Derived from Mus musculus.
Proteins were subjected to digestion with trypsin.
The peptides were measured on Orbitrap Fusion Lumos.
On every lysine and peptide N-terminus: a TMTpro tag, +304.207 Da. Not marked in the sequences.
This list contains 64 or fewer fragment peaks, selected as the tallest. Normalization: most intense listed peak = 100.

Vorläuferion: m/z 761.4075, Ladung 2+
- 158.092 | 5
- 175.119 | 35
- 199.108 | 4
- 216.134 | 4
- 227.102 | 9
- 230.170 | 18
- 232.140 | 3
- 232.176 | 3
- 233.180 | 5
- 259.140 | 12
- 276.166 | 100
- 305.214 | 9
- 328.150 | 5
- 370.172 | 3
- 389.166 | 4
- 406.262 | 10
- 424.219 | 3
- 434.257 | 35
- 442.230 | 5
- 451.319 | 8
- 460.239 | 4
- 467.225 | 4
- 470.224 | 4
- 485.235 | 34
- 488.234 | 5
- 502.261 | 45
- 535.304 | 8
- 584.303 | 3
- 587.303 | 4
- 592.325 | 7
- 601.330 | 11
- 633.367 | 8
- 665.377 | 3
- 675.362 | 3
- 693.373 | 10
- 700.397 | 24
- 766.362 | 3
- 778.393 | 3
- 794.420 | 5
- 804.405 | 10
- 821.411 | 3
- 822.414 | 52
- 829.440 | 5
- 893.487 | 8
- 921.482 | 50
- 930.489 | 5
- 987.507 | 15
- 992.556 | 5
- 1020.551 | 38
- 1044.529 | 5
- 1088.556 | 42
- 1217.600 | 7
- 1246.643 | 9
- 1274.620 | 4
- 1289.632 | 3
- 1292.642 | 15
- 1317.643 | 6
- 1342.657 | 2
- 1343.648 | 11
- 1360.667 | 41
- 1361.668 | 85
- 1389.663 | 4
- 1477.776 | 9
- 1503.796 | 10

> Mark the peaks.
* 158.09 = y1-NH3
* 175.12 = y1
* 199.11 = internal PE-CO
* 227.10 = internal PE
* 259.14 = y2-NH3
* 276.17 = y2
* 305.21 = whole tag
* 328.15 = internal PET
* 389.17 = internal TGTE
* 406.26 = a1
* 434.26 = b1
* 485.24 = y4-NH3
* 502.26 = y4
* 535.30 = b2
* 584.30 = y5-NH3
* 592.33 = b3
* 601.33 = y5
* 665.38 = a4
* 675.36 = b4-H2O
* 693.37 = b4
* 700.40 = y6
* 794.42 = a5
* 804.41 = b5-H2O
* 822.41 = b5
* 829.44 = y7
* 893.49 = a6
* 921.48 = b6
* 930.49 = y8
* 987.51 = y9
* 992.56 = a7
* 1020.55 = b7
* 1088.56 = y10
* 1246.64 = b9

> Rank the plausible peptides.
- ETGTEVVPETR [0.99]

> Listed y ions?
y1, y2, y4, y5, y6, y7, y8, y9 and y10.

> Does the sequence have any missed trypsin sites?
None.